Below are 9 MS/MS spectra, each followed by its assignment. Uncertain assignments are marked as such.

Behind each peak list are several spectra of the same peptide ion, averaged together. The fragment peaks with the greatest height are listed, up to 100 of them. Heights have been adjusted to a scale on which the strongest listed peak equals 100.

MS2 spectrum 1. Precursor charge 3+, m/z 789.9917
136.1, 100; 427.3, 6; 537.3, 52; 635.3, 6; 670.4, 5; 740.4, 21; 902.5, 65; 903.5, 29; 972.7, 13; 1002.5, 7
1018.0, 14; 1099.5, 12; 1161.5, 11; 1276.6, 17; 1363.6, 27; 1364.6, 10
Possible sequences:
#1 TAYAC(+57.02)VSDHSDC(+57.02)VYSDAAGYR [90%]
Fragment matches: y5 = 537.3 | y8 = 902.5 | y10 = 1161.5 | y11 = 1276.6 | y12 = 1363.6 | y6-17 = 635.3 | y17-18^2 = 972.7 | imm. Y = 136.1 | y8 13C = 903.5 | y12 13C = 1364.6

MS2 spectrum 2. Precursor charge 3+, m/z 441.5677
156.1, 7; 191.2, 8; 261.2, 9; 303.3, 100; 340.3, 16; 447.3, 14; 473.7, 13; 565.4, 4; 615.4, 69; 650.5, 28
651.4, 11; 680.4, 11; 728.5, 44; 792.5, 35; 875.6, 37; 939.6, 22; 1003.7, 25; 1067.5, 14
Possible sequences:
#1 VGVGAFIM(+15.99)NDKR [90%]
Fragment matches: y2 = 303.3 | y5^2 = 340.3 | y6 = 792.5 | y7 = 939.6 | y9 = 1067.5

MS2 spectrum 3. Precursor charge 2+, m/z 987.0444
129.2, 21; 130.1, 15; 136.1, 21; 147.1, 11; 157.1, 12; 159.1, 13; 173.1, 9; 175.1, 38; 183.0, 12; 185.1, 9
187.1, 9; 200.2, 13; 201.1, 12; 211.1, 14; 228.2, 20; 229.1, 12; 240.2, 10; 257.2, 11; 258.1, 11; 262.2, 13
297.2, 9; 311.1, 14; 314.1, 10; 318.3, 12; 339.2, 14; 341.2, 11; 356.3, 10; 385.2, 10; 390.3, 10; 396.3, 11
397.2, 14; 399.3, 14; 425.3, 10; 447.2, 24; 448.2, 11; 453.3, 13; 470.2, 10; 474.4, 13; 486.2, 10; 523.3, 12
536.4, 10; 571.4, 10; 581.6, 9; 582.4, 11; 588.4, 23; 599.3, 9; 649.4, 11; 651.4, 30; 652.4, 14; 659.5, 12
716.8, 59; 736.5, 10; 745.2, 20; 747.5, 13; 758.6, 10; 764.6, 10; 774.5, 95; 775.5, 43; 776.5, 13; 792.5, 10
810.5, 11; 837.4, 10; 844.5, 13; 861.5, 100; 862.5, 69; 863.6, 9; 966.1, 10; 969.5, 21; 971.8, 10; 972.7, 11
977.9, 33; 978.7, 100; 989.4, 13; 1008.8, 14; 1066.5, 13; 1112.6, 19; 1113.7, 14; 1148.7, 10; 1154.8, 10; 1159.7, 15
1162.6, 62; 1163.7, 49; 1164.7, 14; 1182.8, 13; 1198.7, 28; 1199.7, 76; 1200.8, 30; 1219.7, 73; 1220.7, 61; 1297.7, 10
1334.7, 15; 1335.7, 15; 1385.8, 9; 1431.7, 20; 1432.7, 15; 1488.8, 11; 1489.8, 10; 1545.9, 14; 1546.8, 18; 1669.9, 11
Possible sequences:
#1 RVYGSLVPVLDGENLSVR [90%]
Fragment matches: y1 = 175.1 | y4 = 474.4 | y5 = 588.4 | y7 = 774.5 | y11 = 1198.7 | y12 = 1297.7 | y12^2 = 649.4 | b11 = 1199.7 | b13 = 1385.8 | y1-18 = 157.1 | y2-17 = 257.2 | b6-17 = 659.5 | a1 = 129.2 | a2 = 228.2 | a7 = 747.5 | a8 = 844.5 | p-18^2 = 977.9 | imm. Y = 136.1 | b11 13C = 1200.8

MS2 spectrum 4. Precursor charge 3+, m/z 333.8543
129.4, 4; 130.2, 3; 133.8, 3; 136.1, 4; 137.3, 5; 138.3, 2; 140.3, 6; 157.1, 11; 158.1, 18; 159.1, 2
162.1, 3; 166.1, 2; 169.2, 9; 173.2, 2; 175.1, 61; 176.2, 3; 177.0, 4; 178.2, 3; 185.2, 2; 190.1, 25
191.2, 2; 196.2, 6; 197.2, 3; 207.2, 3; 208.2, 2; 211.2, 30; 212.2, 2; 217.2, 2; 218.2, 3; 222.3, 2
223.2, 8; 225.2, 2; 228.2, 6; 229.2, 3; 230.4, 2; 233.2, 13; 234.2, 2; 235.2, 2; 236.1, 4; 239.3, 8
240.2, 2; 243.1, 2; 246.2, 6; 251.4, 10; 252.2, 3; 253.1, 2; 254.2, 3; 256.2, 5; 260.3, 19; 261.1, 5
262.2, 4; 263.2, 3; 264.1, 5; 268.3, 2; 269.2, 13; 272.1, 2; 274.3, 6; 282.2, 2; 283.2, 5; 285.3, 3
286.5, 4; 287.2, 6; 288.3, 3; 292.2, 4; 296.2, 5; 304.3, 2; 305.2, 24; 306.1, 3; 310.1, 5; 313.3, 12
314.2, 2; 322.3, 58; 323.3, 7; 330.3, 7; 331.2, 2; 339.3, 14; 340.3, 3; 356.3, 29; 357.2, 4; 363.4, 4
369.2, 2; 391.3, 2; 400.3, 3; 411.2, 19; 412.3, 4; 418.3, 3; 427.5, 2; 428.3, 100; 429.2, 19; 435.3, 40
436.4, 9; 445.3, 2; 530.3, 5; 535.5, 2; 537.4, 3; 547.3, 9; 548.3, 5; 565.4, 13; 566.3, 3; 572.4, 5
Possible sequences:
#1 RVGDHIFR [99%]
Fragment matches: y1 = 175.1 | y2 = 322.3 | y3 = 435.3 | y4 = 572.4 | b3 = 313.3 | b4 = 428.3 | b5 = 565.4 | y2-17 = 305.2 | b5-18 = 547.3 | b3^2 or y1-18 = 157.1 | b4 13C = 429.2 | y3 13C = 436.4 | b5 13C = 566.3

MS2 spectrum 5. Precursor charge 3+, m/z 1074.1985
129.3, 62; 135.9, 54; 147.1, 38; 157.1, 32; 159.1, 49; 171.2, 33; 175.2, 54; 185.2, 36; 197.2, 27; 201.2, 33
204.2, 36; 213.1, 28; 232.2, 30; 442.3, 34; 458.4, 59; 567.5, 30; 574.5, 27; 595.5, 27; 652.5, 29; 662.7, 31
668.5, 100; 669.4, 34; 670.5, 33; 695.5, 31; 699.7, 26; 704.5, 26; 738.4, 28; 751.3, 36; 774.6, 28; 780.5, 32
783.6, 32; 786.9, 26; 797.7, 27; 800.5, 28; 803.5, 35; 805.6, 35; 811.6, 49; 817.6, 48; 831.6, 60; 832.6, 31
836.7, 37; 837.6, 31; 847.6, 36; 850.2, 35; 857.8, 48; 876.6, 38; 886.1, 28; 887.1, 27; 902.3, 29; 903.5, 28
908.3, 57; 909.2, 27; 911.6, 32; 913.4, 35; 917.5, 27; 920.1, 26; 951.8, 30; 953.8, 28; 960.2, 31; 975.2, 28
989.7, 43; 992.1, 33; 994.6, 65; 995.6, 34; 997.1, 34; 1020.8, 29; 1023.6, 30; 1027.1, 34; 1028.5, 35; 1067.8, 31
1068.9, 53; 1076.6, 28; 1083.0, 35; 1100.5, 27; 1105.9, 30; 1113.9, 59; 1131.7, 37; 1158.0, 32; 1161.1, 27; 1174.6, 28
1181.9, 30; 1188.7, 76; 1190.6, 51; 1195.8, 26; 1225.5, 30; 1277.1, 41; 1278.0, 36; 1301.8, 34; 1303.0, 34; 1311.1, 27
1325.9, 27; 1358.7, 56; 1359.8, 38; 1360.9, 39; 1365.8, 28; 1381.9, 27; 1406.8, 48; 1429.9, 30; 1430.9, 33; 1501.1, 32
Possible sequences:
#1 RPVVFAFGDSNTDTGGVAAGLGHYYPLPEGR [99%]
Fragment matches: y1 = 175.2 | y2 = 232.2 | y4 = 458.4 | y6 = 668.5 | y7 = 831.6 | y8 = 994.6 | y9 = 1131.7 | y10 = 1188.7 | y11 = 1301.8 | y12 = 1358.7 | y13 = 1429.9 | y17^2 = 857.8 | y18^2 = 908.3 | b7 = 817.6 | b9 = 989.7 | b10 = 1076.6 | b11 = 1190.6 | b13 = 1406.8 | b16^2 = 811.6 | b24^2 = 1195.8 | b24^3 = 797.7 | b25^2 = 1277.1 | b26^2 = 1325.9 | b28^2 = 1430.9 | b6-18 = 652.5 | a1 = 129.3 | y15^2 or b7-17 = 800.5 | y6 13C = 669.4 | y7 13C = 832.6 | y8 13C = 995.6 | y11 13C = 1303.0 | y12 13C = 1359.8

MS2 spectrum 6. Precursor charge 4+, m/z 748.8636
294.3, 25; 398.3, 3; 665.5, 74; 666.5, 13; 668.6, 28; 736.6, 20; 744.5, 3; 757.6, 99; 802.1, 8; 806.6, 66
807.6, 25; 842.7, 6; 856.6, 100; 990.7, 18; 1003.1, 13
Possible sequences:
#1 RPVTEC(+57.02)HSC(+57.02)SDLASEMAAALAAASIVFK [60%]
Fragment matches: y2 = 294.3 | y8 = 806.6 | y10 = 990.7 | b11^2 = 665.5 | b13^2 = 757.6 | b18^3 = 668.6 | b15-18^2 = 856.6 | p-18^4 = 744.5 | y8 13C = 807.6

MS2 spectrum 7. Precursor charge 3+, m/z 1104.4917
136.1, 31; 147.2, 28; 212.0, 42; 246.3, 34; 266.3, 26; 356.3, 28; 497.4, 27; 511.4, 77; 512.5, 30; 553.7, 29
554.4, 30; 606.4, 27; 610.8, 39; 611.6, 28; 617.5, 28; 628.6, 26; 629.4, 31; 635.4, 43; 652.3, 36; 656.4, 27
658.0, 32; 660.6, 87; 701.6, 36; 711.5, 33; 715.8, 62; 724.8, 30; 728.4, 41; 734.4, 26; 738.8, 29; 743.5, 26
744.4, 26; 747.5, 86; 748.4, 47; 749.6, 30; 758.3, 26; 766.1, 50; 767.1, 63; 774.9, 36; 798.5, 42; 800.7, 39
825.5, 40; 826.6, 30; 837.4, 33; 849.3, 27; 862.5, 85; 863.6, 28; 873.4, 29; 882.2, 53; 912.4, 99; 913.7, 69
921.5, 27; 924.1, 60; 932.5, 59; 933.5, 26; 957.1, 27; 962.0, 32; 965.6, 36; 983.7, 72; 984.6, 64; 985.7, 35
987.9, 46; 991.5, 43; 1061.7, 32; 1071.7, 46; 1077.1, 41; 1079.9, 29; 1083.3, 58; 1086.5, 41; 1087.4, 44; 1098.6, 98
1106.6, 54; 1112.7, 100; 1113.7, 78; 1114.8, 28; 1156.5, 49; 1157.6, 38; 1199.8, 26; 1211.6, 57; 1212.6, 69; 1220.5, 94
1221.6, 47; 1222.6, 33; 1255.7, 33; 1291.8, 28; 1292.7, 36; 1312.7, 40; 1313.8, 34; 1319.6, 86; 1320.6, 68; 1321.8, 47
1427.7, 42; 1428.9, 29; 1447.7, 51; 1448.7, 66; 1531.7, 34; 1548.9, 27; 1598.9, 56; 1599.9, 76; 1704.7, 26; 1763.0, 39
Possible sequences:
#1 RSENM(+15.99)IDEDNVQ(+0.98)TYGN(+0.98)DTVEASNSIHQVK [40%]
#2 RSENM(+15.99)IDEDNVQ(+0.98)TYGNDTVEASN(+0.98)SIHQVK [25%]
#3 RSENM(+15.99)IDEDN(+0.98)VQTYGN(+0.98)DTVEASNSIHQVK [15%]
#4 RSENM(+15.99)IDEDN(+0.98)VQTYGNDTVEASN(+0.98)SIHQVK [10%]
Localization is not certain.
Fragment matches under the best match: y1 = 147.2 | y2 = 246.3 | y4 = 511.4 | y6 = 711.5 | y7 = 825.5 | y9 = 983.7 | y10 = 1112.7 | y11 = 1211.6 | y12 = 1312.7 | y13 = 1427.7 | y15 = 1599.9 | y15^2 = 800.7 | y16 = 1763.0 | y16^2 = 882.2 | y17^2 = 932.5 | b6 = 747.5 | b7 = 862.5 | b8 = 991.5 | b9 = 1106.6 | b9^2 = 553.7 | b10 = 1220.5 | b11 = 1319.6 | b11^2 = 660.6 | b12 = 1448.7 | b12^2 = 724.8 | b13-18 = 1531.7 | p-18^3 = 1098.6 | imm. Y = 136.1 | y4 13C = 512.5 | b6 13C = 748.4 | b7 13C = 863.6 | y10 13C = 1113.7 | b10 13C = 1221.6 | y12 13C = 1313.8 | b11 13C = 1320.6

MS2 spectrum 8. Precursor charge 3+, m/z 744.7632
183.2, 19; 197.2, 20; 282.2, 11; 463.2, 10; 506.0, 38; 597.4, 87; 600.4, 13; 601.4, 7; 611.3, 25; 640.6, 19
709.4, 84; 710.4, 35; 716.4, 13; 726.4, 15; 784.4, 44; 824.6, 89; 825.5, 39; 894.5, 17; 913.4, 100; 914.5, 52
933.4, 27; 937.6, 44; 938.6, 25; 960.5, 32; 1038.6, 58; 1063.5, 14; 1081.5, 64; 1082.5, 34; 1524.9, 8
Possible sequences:
#1 SLLHSFVEPALTLDIPVKPR [90%]
Fragment matches: y6 = 709.4 | y7 = 824.6 | y8 = 937.6 | y9 = 1038.6 | y17^2 = 960.5 | y17^3 = 640.6 | b7 = 784.4 | b8 = 913.4 | b9^2 = 506.0 | b10 = 1081.5 | b2-18 = 183.2 | b10-18 = 1063.5 | y6 13C = 710.4 | y7 13C = 825.5 | b8 13C = 914.5 | y8 13C = 938.6 | b10 13C = 1082.5

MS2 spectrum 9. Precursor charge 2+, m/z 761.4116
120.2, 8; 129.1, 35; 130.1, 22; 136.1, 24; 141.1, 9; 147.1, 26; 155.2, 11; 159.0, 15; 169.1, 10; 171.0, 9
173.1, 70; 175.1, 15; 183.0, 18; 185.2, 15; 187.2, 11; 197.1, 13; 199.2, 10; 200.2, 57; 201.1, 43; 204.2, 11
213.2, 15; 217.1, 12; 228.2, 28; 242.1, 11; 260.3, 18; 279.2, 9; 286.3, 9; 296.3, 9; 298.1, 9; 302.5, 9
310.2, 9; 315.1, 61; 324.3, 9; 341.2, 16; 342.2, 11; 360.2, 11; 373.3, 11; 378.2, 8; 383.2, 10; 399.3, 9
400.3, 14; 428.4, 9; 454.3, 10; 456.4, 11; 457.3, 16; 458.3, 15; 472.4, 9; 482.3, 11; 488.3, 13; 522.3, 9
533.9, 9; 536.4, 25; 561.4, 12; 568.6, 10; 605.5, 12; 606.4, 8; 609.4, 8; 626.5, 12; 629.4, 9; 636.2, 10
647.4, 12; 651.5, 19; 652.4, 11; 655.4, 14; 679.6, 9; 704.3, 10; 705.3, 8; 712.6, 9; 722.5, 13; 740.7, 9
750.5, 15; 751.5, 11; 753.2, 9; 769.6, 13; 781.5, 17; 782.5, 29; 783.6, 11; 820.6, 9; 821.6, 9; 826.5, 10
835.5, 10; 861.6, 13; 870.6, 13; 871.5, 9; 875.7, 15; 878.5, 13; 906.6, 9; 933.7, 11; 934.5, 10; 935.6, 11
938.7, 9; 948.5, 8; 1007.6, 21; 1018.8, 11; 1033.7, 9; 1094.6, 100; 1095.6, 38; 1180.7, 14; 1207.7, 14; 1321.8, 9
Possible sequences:
#1 SLNISEQVDYLLK [99%]
Fragment matches: y1 = 147.1 | y2 = 260.3 | y3 = 373.3 | y4 = 536.4 | y5 = 651.5 | y6 = 750.5 | y7 = 878.5 | y8 = 1007.6 | y9 = 1094.6 | y10 = 1207.7 | y11 = 1321.8 | b3 = 315.1 | b4 = 428.4 | y1-18 = 129.1 | b2-18 = 183.0 | b3-17 = 298.1 | a2 = 173.1 | a4 = 400.3 | imm. Y = 136.1 | y9 13C = 1095.6

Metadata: Source species: Zea mays. Fragmentation method: HCD. Fragments were measured at unit resolution, so match them within 0.5 m/z.